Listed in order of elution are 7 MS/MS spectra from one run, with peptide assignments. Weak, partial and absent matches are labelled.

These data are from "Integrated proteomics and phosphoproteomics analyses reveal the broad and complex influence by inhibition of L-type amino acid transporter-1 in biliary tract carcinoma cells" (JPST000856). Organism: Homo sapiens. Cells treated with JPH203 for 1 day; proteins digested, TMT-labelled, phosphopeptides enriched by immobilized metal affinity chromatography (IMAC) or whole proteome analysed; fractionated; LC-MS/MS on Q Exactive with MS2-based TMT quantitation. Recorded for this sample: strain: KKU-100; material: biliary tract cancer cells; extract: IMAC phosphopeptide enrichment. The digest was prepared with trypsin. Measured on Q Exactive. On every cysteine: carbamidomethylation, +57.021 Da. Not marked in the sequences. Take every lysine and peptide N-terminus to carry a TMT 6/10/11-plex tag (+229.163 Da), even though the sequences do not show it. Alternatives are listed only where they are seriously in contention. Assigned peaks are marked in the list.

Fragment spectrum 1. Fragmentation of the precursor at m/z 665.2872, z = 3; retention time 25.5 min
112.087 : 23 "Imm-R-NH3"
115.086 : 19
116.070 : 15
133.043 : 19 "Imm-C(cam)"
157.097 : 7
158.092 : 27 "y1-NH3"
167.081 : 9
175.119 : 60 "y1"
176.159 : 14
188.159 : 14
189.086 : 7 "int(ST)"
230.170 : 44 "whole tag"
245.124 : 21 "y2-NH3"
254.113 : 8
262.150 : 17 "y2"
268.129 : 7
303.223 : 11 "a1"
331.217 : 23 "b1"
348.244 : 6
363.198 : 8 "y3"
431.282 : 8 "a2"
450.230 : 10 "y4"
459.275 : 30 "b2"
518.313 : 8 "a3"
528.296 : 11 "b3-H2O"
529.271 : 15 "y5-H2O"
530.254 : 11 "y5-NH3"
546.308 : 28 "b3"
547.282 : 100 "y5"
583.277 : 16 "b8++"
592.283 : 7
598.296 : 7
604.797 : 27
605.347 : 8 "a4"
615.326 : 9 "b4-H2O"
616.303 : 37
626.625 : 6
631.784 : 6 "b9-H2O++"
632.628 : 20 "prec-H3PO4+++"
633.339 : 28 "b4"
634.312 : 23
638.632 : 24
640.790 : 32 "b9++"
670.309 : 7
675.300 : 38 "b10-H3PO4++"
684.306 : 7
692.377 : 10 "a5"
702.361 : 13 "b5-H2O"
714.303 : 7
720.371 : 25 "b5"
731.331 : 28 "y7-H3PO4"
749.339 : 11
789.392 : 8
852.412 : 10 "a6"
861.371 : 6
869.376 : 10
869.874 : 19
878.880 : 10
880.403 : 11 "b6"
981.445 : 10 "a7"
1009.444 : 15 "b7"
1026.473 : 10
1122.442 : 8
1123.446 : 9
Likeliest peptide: TQSSSCERDS(ph)PSTSR (firm)
Calculated mass: 1992.8411 Da
Precursor mass error: -0.7 ppm
Explained intensity: 69%
Cleavages seen: 14 of 14
Protein match: Peripheral plasma membrane protein CASK (CASK, O14936)
Protein positions: 573-587

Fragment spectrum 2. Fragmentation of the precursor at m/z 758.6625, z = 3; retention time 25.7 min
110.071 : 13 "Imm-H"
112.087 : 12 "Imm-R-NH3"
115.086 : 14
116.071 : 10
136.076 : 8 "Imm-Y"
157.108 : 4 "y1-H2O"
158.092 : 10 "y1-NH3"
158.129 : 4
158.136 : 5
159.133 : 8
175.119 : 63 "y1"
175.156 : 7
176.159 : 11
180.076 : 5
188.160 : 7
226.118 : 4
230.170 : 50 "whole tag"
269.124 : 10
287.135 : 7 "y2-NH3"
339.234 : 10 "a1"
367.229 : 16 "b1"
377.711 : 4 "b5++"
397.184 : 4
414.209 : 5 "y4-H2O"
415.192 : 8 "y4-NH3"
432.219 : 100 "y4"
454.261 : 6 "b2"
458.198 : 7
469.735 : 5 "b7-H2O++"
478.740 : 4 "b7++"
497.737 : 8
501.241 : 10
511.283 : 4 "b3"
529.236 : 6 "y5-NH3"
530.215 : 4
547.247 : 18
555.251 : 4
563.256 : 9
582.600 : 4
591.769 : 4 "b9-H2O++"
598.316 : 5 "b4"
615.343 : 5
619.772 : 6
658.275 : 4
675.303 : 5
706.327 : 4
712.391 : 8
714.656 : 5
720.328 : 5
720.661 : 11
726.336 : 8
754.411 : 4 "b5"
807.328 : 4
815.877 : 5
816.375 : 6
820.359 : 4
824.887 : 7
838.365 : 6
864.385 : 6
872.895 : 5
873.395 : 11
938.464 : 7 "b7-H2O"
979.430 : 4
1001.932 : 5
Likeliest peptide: HSGSRSDEDRY(ph)QNGAER picked at isotope +1 (tentative)

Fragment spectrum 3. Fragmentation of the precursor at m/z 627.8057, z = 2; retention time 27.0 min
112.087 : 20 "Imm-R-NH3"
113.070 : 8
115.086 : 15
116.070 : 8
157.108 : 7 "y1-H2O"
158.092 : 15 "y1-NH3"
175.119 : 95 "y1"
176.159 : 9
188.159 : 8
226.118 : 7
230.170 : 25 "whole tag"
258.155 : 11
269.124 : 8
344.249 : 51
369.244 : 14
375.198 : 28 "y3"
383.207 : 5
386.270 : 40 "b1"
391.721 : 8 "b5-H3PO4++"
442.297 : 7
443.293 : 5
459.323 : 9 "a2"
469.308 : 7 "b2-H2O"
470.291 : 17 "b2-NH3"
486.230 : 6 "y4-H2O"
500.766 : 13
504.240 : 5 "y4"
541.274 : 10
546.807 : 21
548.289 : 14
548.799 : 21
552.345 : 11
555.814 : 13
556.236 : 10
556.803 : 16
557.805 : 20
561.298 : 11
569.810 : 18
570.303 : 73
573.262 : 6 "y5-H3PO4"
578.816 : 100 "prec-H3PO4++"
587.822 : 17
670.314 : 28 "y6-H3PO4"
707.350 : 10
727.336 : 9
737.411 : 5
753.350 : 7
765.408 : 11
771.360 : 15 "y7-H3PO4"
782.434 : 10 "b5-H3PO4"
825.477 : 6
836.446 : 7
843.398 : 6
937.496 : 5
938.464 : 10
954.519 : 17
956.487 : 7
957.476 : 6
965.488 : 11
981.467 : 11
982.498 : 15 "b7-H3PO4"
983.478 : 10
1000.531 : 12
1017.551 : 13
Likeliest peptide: RTPS(ph)EAER (good)
Calculated mass: 1253.5968 Da
Precursor mass error: +0.0 ppm
Explained intensity: 44%
Cleavages seen: 4 of 7
Protein match: Numb-like protein (NUMBL, Q9Y6R0)
Protein positions: 408-415

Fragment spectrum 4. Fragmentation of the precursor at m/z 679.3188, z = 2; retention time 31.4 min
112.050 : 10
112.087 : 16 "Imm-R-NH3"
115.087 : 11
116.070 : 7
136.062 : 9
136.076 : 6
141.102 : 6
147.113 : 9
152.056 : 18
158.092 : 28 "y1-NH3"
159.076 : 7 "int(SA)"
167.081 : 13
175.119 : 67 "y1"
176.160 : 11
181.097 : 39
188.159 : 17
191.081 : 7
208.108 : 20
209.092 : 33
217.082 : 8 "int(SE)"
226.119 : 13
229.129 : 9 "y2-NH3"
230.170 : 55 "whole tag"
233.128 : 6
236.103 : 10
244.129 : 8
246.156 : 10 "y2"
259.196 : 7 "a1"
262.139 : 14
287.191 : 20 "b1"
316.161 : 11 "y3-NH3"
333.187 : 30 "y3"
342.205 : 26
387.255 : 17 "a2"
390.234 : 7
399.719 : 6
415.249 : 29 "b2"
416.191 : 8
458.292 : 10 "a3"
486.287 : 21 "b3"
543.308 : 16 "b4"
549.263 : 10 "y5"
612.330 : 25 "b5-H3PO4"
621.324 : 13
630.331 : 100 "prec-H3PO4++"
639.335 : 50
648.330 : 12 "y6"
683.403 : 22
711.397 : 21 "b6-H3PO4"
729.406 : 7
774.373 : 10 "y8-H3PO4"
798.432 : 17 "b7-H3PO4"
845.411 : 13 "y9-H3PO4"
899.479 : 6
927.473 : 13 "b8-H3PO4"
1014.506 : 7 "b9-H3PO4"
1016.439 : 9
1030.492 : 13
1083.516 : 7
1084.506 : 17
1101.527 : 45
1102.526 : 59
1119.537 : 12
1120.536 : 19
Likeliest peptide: GQAGS(ph)VSESAR (good)
Calculated mass: 1356.6238 Da
Precursor mass error: -0.5 ppm
Explained intensity: 50%
Cleavages seen: 9 of 10
Protein match: Frizzled-6 (FZD6, O60353)
Protein positions: 637-647

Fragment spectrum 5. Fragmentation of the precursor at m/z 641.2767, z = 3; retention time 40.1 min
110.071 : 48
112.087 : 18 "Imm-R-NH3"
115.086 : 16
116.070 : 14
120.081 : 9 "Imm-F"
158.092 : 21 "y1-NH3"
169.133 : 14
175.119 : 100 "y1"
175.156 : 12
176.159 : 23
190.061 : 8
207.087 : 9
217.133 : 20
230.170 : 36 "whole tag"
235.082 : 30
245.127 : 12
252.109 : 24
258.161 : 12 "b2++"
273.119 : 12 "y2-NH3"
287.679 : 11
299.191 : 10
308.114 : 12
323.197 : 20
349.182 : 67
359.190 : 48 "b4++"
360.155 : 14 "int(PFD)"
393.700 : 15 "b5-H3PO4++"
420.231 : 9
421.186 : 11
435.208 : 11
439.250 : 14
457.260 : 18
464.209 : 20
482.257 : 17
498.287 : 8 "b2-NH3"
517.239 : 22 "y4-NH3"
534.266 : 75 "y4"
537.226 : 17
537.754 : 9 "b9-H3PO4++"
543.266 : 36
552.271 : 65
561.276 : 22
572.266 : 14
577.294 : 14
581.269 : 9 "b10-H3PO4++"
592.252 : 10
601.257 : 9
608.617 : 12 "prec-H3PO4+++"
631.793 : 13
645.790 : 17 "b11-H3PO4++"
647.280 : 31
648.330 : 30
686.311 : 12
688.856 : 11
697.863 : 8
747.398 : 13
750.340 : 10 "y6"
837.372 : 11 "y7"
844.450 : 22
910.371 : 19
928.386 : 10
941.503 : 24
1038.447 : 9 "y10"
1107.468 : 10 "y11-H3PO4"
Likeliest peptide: ERSDS(ph)GGSSSEPFDR (firm)
Calculated mass: 1920.8054 Da
Precursor mass error: +1.5 ppm
Explained intensity: 36%
Cleavages seen: 7 of 14
Protein match: Protein PRRC2A (PRRC2A, P48634)
Protein positions: 757-771

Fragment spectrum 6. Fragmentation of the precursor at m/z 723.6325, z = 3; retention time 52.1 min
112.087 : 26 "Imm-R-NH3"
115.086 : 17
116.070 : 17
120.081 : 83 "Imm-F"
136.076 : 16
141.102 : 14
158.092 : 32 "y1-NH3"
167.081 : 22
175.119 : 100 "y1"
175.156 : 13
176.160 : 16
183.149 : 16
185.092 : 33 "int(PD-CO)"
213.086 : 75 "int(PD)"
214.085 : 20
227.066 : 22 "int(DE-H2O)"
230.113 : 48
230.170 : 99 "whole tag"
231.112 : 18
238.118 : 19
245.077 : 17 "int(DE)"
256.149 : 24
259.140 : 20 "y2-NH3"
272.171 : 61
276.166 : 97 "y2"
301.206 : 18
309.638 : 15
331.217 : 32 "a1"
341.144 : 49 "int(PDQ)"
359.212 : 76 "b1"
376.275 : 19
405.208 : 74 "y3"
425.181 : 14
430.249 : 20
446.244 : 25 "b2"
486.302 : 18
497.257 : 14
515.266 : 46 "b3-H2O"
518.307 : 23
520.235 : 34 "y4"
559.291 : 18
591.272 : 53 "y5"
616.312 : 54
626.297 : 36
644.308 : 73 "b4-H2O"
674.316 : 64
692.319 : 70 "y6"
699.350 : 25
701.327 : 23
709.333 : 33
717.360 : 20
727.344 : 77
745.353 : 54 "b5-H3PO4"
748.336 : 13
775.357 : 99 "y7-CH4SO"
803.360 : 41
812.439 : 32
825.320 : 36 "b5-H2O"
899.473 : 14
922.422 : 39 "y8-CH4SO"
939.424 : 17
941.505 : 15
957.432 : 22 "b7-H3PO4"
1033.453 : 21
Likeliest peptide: ESSET(ph)PDQFM(ox)TADETR (tentative); ESS(ph)ETPDQFM(ox)TADETR (tentative)
The peaks do not settle the modification site.
Protein match: CD44 antigen (CD44, P16070)
Protein positions: 716-731

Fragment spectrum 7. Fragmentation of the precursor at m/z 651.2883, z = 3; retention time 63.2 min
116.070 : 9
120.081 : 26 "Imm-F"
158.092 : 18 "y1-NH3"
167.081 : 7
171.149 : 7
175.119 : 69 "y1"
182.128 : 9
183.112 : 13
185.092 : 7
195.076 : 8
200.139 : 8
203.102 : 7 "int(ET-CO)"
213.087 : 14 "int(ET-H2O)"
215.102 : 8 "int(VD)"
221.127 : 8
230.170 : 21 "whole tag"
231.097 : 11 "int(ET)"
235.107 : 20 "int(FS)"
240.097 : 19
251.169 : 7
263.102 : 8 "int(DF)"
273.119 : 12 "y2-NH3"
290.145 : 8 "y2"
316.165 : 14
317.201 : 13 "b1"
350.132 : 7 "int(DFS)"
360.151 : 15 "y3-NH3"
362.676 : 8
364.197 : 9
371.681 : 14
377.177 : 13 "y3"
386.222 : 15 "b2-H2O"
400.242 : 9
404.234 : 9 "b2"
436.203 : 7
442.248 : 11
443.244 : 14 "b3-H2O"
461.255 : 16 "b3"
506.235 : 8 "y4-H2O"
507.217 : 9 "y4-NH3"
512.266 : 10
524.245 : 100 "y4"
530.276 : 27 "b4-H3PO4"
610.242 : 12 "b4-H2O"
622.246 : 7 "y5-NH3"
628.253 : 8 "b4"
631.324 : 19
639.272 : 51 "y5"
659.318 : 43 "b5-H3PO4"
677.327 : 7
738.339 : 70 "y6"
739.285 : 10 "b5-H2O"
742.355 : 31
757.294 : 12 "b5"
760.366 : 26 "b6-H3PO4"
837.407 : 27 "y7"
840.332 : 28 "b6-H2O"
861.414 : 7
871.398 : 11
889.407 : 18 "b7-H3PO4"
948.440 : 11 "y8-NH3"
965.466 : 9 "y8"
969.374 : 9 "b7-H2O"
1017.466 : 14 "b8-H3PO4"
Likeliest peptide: SSGS(ph)ETEQVVDFSDR (fair); SS(ph)GSETEQVVDFSDR (speculative)
The peaks do not settle the modification site.
Protein match: Histone acetyltransferase KAT7 (KAT7, O95251)
Protein positions: 99-113